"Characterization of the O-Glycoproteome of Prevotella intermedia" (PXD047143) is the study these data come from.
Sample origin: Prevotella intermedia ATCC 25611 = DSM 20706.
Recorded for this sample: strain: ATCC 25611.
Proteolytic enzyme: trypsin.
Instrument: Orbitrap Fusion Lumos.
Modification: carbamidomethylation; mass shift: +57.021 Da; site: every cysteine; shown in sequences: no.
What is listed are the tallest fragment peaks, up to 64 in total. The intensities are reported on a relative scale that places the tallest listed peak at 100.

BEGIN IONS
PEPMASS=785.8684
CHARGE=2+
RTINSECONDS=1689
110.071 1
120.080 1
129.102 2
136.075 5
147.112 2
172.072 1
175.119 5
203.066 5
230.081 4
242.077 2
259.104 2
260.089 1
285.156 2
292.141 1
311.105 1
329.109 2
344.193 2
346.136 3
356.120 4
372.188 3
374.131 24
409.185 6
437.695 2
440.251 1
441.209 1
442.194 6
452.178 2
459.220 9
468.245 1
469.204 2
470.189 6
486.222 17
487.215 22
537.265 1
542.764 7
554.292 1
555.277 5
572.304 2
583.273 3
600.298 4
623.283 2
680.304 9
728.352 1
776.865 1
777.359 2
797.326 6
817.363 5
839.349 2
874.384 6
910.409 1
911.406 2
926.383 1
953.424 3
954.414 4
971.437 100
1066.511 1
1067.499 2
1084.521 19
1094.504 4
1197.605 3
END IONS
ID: DSGNILPGHGGM(diox)LDR (0.85)
Modified residues: dioxidation on M12; Theoretical neutral mass: 1569.7206 Da; Error: +1.1 ppm; Cleavages seen: 11 of 14; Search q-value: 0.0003; Neutral mass: 1569.722 Da
Peaks accounted for:
* 110.071 = Imm-H
* 172.072 = int. GN
* 175.119 = y1
* 203.066 = b2
* 242.077 = b3-H2O
* 259.104 = int. SGN
* 260.089 = b3
* 285.156 = int. GNI
* 292.141 = int. PGH
* 346.136 = a4
* 356.120 = b4-H2O
* 372.188 = int. SGNI
* 374.131 = b4
* 409.185 = y7++
* 437.695 = y8++
* 459.220 = a5
* 469.204 = b5-H2O
* 470.189 = b5-NH3
* 486.222 = y9++
* 487.215 = b5
* 542.764 = y10++
* 572.304 = a6
* 583.273 = b6-NH3
* 600.298 = b6
* 623.283 = y5
* 680.304 = y6
* 728.352 = y14++
* 776.865 = precursor-H2O++
* 777.359 = precursor-NH3++
* 817.363 = y7
* 874.384 = y8
* 953.424 = y9-H2O
* 954.414 = y9-NH3
* 971.437 = y9
* 1066.511 = y10-H2O
* 1067.499 = y10-NH3
* 1084.521 = y10
* 1197.605 = y11